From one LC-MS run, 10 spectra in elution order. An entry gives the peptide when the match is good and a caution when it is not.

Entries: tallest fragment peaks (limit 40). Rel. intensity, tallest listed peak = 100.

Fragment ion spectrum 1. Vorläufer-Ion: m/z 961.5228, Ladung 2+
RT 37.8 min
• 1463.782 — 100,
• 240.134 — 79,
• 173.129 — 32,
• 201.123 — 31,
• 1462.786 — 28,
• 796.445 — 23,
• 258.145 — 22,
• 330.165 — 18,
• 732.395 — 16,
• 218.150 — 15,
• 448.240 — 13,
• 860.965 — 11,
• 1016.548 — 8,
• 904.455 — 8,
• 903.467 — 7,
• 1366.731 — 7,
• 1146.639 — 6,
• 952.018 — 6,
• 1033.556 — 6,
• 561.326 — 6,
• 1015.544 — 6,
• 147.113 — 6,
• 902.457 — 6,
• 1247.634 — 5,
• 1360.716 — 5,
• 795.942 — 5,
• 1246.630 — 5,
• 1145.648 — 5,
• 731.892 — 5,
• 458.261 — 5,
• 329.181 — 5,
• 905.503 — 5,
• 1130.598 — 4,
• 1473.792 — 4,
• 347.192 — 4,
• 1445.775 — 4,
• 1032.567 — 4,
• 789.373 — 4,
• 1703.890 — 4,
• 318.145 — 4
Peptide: SIEKPGYIQTEIITEAK selected as M+2 (98%)
PTMs: none | Matched intensity: 64%
Peak identities: 147.11 is y1, 173.13 is a2, 201.12 is b2, 218.15 is y2, 318.15 is internal PGY, 329.18 is y3-18, 330.17 is b3, 347.19 is y3, 448.24 is y4, 458.26 is b4, 561.33 is y5, 731.89 is y13^2, 732.40 is y13^2 13C, 795.94 is y14^2, 796.45 is y14^2 13C, 1016.55 is b9, 1032.57 is y9, 1145.65 is y10, 1246.63 is b11, 1247.63 is b11 13C, 1462.79 is y13, 1463.78 is y13 13C

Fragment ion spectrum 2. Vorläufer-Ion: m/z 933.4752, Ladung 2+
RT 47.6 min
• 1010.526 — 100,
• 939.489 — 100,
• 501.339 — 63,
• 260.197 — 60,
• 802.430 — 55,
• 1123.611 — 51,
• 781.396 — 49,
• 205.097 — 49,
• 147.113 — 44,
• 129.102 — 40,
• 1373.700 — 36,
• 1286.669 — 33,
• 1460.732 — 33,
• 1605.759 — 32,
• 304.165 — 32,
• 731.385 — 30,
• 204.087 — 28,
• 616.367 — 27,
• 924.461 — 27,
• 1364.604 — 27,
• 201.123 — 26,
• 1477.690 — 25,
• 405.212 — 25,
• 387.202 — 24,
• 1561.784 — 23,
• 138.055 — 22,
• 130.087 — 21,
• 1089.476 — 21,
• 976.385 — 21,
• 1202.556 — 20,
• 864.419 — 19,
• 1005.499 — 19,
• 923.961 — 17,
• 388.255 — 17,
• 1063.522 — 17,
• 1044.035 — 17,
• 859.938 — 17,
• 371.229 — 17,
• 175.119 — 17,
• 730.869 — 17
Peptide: FGVTSSYLAHADDLQIK selected as M+1 (99%)
PTMs: none | Matched intensity: 85%
Peak identities: 129.10 is y1-18, 130.09 is y1-17, 147.11 is y1, 201.12 is internal VT, 205.10 is b2, 260.20 is y2, 304.17 is b3, 371.23 is y3-17, 387.20 is b4-18, 388.26 is y3, 405.21 is b4, 501.34 is y4, 616.37 is y5, 730.87 is y13^2, 731.39 is y6, 781.40 is y14^2, 802.43 is y7, 923.96 is parent-18^2, 924.46 is parent-17^2, 939.49 is y8, 1010.53 is y9, 1063.52 is b10, 1123.61 is y10, 1286.67 is y11, 1364.60 is b13, 1373.70 is y12, 1460.73 is y13, 1477.69 is b14, 1561.78 is y14, 1605.76 is b15

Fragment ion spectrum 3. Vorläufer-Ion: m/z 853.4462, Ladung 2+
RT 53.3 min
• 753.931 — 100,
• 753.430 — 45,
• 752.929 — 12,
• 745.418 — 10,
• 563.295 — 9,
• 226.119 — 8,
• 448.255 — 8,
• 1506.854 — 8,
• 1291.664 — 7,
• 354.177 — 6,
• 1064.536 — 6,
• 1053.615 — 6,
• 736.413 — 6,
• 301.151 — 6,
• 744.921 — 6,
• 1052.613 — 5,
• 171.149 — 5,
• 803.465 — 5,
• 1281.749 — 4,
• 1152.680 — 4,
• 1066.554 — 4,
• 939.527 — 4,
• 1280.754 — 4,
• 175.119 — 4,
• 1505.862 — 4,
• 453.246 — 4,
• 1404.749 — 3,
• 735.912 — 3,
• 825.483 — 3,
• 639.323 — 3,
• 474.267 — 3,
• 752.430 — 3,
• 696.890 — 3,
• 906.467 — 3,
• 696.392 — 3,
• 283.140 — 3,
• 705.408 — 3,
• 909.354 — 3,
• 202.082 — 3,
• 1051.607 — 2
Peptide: NSVLGGLSATEIPQYR selected as M+1 (90%)
PTMs: none | Matched intensity: 14%
Peak identities: 175.12 is y1, 202.08 is b2, 283.14 is b3-18, 301.15 is b3, 453.25 is b5-18, 563.30 is y4, 906.47 is y7, 1064.54 is y9, 1291.66 is y12, 1404.75 is y13

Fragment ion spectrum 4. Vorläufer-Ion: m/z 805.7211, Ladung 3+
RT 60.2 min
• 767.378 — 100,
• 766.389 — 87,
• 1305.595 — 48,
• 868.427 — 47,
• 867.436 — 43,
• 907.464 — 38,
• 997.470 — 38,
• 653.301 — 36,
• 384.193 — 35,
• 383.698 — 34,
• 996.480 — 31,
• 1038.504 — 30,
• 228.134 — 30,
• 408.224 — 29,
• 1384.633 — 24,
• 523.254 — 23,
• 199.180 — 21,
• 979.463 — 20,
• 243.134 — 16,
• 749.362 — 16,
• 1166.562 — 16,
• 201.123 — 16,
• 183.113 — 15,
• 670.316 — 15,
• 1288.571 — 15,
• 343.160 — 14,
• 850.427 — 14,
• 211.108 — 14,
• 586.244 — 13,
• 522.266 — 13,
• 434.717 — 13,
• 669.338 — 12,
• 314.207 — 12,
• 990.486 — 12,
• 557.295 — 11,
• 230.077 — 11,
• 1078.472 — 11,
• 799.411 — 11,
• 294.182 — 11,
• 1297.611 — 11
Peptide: LNDNEYKLEADIETPFNNFK selected as M+1 (95%)
PTMs: none | Matched intensity: 48%
Peak identities: 211.11 is b2-17, 228.13 is b2, 230.08 is internal ND, 243.13 is internal LE, 294.18 is y2, 343.16 is b3, 383.70 is y6^2, 408.22 is y3, 522.27 is y4, 586.24 is b5, 653.30 is b11^2, 669.34 is y5, 749.36 is y6-17, 766.39 is y6, 867.44 is y7, 990.49 is b8, 996.48 is y8, 1288.57 is b11-17, 1305.60 is b11

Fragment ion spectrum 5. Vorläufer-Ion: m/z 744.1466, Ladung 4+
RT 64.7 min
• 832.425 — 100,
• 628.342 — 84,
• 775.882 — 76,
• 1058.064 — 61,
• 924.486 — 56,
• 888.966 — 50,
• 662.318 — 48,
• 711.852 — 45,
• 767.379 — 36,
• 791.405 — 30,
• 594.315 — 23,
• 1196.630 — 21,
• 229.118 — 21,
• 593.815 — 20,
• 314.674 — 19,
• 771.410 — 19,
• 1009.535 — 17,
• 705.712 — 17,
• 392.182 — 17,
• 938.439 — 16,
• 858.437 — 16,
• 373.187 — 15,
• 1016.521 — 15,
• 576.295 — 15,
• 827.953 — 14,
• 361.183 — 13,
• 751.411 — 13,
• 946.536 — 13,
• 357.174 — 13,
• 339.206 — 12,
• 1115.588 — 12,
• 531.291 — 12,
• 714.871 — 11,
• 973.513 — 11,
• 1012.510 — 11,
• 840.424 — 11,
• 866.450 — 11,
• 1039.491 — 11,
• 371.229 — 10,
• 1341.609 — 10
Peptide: EKLPNFEPGLAILQVGDREDSNVYIR selected as M+1 (99%)
PTMs: none | Matched intensity: 56%
Peak identities: 339.21 is internal PGLA, 371.23 is b3, 576.30 is y9^2, 662.32 is y11^2, 705.71 is y19^3, 711.85 is y12^2, 751.41 is y6, 775.88 is y13^2, 832.43 is y14^2, 840.42 is b7-18, 858.44 is b7, 888.97 is y15^2, 924.49 is y16^2, 1009.54 is y18^2, 1012.51 is b9, 1058.06 is y19^2, 1196.63 is b11

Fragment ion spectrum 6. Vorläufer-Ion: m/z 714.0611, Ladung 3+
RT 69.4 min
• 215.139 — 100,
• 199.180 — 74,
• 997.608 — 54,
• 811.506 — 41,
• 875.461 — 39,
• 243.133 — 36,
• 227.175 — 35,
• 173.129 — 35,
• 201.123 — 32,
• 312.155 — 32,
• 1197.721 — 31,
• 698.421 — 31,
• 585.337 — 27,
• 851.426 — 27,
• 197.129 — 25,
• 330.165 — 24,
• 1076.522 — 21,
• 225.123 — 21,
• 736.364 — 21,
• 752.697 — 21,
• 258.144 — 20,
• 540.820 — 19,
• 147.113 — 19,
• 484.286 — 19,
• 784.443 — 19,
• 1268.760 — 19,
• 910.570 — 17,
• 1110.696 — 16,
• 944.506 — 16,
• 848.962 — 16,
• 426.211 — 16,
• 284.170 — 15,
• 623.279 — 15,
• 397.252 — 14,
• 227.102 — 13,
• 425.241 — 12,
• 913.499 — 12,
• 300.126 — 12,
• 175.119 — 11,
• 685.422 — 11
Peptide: ELSLEGNQASISVLLTSLHK selected as M+1 (99%)
PTMs: none | Matched intensity: 71%
Peak identities: 147.11 is y1, 173.13 is internal LS-28, 199.18 is internal LL-28, 201.12 is internal LS, 215.14 is a2, 225.12 is b2-18, 227.18 is internal LL, 243.13 is b2, 284.17 is y2, 312.16 is b3-18, 330.17 is b3, 397.25 is y3, 425.24 is b4-18, 484.29 is y4, 585.34 is y5, 698.42 is y6, 784.44 is y15^2, 811.51 is y7, 848.96 is y16^2, 910.57 is y8, 997.61 is y9, 1110.70 is y10, 1197.72 is y11, 1268.76 is y12

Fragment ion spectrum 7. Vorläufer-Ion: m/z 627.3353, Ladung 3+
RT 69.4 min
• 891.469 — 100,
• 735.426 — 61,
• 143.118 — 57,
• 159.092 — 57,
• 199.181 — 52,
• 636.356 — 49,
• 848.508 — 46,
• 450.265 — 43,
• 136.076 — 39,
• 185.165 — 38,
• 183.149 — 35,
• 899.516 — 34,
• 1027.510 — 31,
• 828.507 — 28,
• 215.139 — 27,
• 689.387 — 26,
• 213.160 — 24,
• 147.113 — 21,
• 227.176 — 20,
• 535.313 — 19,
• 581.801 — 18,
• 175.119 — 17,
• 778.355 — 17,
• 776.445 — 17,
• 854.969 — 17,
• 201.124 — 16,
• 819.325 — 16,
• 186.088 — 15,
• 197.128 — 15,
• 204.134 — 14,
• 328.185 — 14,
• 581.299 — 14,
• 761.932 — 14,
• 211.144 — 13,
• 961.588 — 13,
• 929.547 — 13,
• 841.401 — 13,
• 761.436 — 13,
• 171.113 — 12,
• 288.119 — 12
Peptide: ELSSTADDVIIVTSSLTK selected as M+1 (90%)
PTMs: none | Matched intensity: 24%
Peak identities: 147.11 is y1, 215.14 is a2, 288.12 is internal TAD, 328.19 is internal DVI, 535.31 is y5, 636.36 is y6, 735.43 is y7, 848.51 is y8, 961.59 is y9

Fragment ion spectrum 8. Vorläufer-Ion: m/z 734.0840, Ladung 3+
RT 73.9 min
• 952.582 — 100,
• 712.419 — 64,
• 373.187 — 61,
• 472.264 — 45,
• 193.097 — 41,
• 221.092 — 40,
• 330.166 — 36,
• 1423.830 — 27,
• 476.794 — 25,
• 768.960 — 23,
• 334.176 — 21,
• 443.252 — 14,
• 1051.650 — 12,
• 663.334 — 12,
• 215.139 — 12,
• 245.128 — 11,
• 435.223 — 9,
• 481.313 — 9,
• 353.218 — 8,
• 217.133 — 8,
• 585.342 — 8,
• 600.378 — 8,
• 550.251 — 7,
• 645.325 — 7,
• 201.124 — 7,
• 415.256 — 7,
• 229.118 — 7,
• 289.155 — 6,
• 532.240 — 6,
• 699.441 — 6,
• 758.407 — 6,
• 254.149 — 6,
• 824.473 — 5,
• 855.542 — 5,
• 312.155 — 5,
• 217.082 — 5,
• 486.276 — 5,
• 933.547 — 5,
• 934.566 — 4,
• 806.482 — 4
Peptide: GYLTDIIPFQVPGVVKPVEK selected as M+1 (99%)
PTMs: none | Matched intensity: 87%
Peak identities: 193.10 is a2, 201.12 is internal DI-28, 215.14 is internal LT, 217.08 is internal TD, 217.13 is internal PF-28, 221.09 is b2, 229.12 is internal DI, 245.13 is internal PF, 254.15 is internal VPG, 312.16 is internal LTD-18, 330.17 is internal LTD, 334.18 is b3, 353.22 is internal VPGV, 373.19 is internal PFQ, 435.22 is b4, 443.25 is internal LTDI, 476.79 is y9^2, 481.31 is internal PGVVK, 532.24 is b5-18, 550.25 is b5, 645.33 is b6-18, 663.33 is b6, 699.44 is y6, 712.42 is y13^2, 758.41 is b7-18, 768.96 is y14^2, 933.55 is y17^2, 934.57 is y9-18, 952.58 is y9, 1051.65 is y10, 1423.83 is y13

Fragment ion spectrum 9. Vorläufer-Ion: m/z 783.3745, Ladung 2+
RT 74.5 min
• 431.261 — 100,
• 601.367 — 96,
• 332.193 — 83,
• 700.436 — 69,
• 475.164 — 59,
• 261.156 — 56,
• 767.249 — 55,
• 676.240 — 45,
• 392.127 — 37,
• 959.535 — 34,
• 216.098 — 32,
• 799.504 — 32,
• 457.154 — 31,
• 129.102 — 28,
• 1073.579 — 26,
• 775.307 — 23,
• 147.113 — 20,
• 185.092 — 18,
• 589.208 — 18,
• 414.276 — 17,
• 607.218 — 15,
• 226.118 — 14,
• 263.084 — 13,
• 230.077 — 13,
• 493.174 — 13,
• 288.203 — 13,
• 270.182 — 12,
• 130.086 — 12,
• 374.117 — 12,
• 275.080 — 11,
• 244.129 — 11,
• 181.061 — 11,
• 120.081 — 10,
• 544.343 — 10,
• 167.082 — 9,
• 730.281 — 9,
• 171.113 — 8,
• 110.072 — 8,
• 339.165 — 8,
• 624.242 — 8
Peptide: C(+39.99)FTTNC(+57.02)VVGIVANK (70%)
Peak identities: 120.08 is imm(F), 129.10 is y1-18, 130.09 is y1-17, 147.11 is y1, 171.11 is internal GI, 216.10 is internal TN, 244.13 is y2-17, 261.16 is y2, 263.08 is a2, 270.18 is internal VGI, 275.08 is internal NC(+57.02), 332.19 is y3, 374.12 is b3-18, 392.13 is b3, 431.26 is y4, 475.16 is b4-18, 493.17 is b4, 544.34 is y5, 589.21 is b5-18, 601.37 is y6, 607.22 is b5, 700.44 is y7, 767.25 is b6, 799.50 is y8, 959.54 is y9, 1073.58 is y10

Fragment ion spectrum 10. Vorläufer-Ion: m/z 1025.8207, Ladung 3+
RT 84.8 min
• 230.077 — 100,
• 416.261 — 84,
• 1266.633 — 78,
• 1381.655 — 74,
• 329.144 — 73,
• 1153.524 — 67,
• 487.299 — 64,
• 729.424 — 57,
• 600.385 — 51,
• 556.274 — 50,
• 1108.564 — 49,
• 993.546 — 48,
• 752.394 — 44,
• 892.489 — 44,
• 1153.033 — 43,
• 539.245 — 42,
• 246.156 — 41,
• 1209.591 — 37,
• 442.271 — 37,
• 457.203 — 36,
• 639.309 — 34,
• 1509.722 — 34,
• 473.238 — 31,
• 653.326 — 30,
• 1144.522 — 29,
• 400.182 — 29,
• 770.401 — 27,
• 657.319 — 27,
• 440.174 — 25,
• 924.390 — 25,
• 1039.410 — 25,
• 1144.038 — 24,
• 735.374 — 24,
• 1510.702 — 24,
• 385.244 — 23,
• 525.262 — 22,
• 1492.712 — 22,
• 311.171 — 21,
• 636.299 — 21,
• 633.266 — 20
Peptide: DNVAGVTLPVFEC(+57.02)YQDGTDTYELAGLAR selected as M+1 (99%)
PTMs: carbamidomethylation on C13 | Matched intensity: 80%
Peak identities: 230.08 is b2, 246.16 is y2, 329.14 is b3, 400.18 is b4, 416.26 is y4, 440.17 is b5-17, 457.20 is b5, 473.24 is internal PVFE, 487.30 is y5, 539.25 is b6-17, 556.27 is b6, 600.39 is y6, 633.27 is internal PVFEC(+57.02), 639.31 is b7-18, 657.32 is b7, 729.42 is y7, 752.39 is b8-18, 770.40 is b8, 892.49 is y8, 993.55 is y9, 1108.56 is y10, 1144.52 is y20-17^2, 1153.03 is y20^2, 1153.52 is y20^2 13C, 1266.63 is y12, 1381.66 is y13, 1509.72 is y14

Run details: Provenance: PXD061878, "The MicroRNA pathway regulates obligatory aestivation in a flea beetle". Species sampled: Psylliodes chrysocephalus. The sample: material: whole body, adult females (pool of 4). The peptides result from digestion with trypsin. Fragment spectra were generated by HCD and measured on Q Exactive.